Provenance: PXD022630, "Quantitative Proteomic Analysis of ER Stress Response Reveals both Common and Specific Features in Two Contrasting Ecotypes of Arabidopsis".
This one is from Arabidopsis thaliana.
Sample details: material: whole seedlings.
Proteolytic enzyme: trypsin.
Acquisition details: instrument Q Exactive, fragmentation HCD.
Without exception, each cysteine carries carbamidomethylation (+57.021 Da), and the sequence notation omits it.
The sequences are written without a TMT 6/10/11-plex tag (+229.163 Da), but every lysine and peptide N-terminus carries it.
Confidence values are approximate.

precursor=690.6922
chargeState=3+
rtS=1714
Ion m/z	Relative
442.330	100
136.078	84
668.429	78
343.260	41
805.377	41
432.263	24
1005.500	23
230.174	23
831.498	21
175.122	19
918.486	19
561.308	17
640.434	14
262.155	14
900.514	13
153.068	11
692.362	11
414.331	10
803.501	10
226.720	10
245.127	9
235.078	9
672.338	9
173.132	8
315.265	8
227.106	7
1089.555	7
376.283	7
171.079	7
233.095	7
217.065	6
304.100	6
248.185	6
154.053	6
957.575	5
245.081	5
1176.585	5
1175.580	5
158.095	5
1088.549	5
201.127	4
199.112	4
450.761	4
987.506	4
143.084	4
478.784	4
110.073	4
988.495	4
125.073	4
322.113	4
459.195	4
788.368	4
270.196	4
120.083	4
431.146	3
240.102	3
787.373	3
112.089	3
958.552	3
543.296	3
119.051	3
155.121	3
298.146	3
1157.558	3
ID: LVPEYSM(ox)SLDEEGISR
Reliability: firm, 99%
Calculated monoisotopic mass: 2069.0190 Da | Error: +17.3 ppm | Bonds covered: 10 of 15 | Neutral mass: 2069.055 Da
Assigned peaks:
- Imm-R-NH3, 112.089
- Imm-Y, 136.078
- y1-NH3, 158.095
- internal-SL-CO, 173.132
- y1, 175.122
- internal-PE-CO, 199.112
- internal-SL, 201.127
- internal-SM(ox)-H2O, 217.065
- internal-PE, 227.106
- intact tag, 230.174
- internal-SM(ox), 235.078
- internal-DE, 245.081
- y2-NH3, 245.127
- y2, 262.155
- internal-SM(ox)S-H2O, 304.100
- a1, 315.265
- internal-SM(ox)S, 322.113
- b1, 343.260
- a2, 414.331
- internal-DEEG, 431.146
- y4, 432.263
- b2, 442.330
- y5-H2O, 543.296
- y5, 561.308
- a4, 640.434
- b4, 668.429
- y6-H2O, 672.338
- y7-H2O, 787.373
- a5, 803.501
- y7, 805.377
- b5, 831.498
- b6-H2O, 900.514
- y9, 1005.500
- y10-CH4SO, 1088.549
- y11-CH4SO, 1175.580
- y11-CH4SO isotope, 1176.585